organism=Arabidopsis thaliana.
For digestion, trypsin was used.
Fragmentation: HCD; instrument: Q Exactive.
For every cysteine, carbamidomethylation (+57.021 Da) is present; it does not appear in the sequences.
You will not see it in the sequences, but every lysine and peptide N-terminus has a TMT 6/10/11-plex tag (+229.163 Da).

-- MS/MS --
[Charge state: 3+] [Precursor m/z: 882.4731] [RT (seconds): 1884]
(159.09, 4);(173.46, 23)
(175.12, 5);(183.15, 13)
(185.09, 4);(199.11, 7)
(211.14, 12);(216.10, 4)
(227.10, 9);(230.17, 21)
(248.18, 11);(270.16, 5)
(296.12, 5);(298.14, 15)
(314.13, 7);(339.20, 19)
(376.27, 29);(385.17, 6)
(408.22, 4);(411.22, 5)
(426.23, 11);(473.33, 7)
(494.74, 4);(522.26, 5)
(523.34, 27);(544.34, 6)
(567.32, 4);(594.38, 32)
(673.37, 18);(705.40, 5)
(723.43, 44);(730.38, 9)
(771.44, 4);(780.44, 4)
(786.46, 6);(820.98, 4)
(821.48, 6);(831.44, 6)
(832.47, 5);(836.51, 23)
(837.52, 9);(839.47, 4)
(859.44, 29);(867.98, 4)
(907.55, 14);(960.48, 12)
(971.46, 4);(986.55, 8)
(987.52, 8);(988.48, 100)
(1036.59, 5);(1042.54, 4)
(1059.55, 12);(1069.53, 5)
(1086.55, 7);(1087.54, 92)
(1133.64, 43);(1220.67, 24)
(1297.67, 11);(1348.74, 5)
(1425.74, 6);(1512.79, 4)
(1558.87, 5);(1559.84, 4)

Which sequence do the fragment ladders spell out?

Precursor m/z 882.4731, charge 3+, neutral mass 2644.397 Da.

y ions read from the C-terminal end; the starting point is water plus a proton (19.018):
y1 376.27: +357.25 = K(+229.16)
y2 523.34: +147.07 = F
y3 594.38: +71.04 = A
y4 723.43: +129.05 = E
y5 836.51: +113.08 = L/I
y6 907.55: +71.04 = A
y7 1036.59: +129.04 = E
y8 1133.64: +97.05 = P
y9 1220.67: +87.03 = S
y10 1348.74: +128.07 = Q
y12 1558.87: +210.13 = a gap consistent with L/I + P
Step from the final y ion to the whole peptide (MH+): 1086.53 = an open gap

The b ions, taken from the N-terminus, build up from a proton (1.007):
b? 673.37: +672.36 = an open gap
b? 730.38: +57.01 = G
b? 859.44: +129.06 = E
b? 988.48: +129.04 = E
b? 1087.54: +99.06 = V
b? 1297.67: +210.13 = a gap consistent with L/I + P
b? 1425.74: +128.07 = Q
b? 1512.79: +87.05 = S

Partial sequence: <672.36>GEEV<210.13>QSPEALEAFK. Leu and Ile weigh the same, so both are written L.

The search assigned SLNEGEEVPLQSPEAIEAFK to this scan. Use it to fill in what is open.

(tmt)-SLNE weighs 672.365, for the gap of 672.36.
PL weighs 210.137, for the gap of 210.13.
The peptide's calculated mass is 2644.400 Da.

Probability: 99%
Annotated peaks: 183.15 -> internal PL-CO | 199.11 -> internal PE-CO | 211.14 -> internal PL | 227.10 -> internal PE | 230.17 -> intact tag | 296.12 -> internal SPE-H2O | 298.14 -> internal PEA | 314.13 -> internal SPE | 339.20 -> internal PLQ | 376.27 -> y(1)+ | 385.17 -> internal SPEA | 411.22 -> internal PEAI | 426.23 -> internal PLQS | 523.34 -> y(2)+ | 567.32 -> y(8)++ | 594.38 -> y(3)+ | 673.37 -> b(4)+ | 705.40 -> y(4)-H2O+ | 723.43 -> y(4)+ | 730.38 -> b(5)+ | 771.44 -> y(12)-NH3++ | 831.44 -> a(6)+ | 836.51 -> y(5)+ | 859.44 -> b(6)+ | 907.55 -> y(6)+ | 960.48 -> a(7)+ | 971.46 -> b(7)-NH3+ | 988.48 -> b(7)+ | 1036.59 -> y(7)+ | 1042.54 -> y(17)-H2O++ | 1059.55 -> a(8)+ | 1069.53 -> b(8)-H2O+ | 1087.54 -> b(8)+ | 1133.64 -> y(8)+ | 1220.67 -> y(9)+ | 1297.67 -> b(10)+ | 1348.74 -> y(10)+ | 1425.74 -> b(11)+ | 1512.79 -> b(12)+ | 1558.87 -> y(12)+